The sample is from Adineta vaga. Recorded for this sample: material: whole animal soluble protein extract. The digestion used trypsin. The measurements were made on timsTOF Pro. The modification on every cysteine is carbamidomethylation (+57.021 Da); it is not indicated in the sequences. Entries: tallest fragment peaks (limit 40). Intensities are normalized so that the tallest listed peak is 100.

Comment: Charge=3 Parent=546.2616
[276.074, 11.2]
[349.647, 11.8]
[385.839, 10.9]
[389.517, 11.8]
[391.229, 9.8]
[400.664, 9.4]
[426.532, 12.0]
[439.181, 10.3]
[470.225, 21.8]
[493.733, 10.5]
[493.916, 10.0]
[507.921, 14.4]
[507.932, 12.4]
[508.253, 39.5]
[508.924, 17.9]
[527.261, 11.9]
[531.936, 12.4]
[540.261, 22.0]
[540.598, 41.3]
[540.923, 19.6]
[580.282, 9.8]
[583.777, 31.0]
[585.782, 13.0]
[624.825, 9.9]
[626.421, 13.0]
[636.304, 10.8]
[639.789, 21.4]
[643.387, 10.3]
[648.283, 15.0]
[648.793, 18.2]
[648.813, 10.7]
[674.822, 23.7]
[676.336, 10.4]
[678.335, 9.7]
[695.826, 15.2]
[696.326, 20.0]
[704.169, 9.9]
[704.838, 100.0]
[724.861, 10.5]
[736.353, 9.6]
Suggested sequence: DILELVHQAQNYR + a calcium ion in place of two protons (+37.947 Da) (site open) 0.25; another sequence or form 0.75
Fragment assignments: y11^2 (704.838), p-NH3^3 (540.598), y8^2 (508.253), p-H2O^3 (540.261), y11^3 (470.225), y10-NH3^2 (639.789), y11-NH3^2 (696.326), y11-H2O^2 (695.826), y10^2 (648.283), y12^3 (507.921), b8^2 (493.733), y4 (580.282)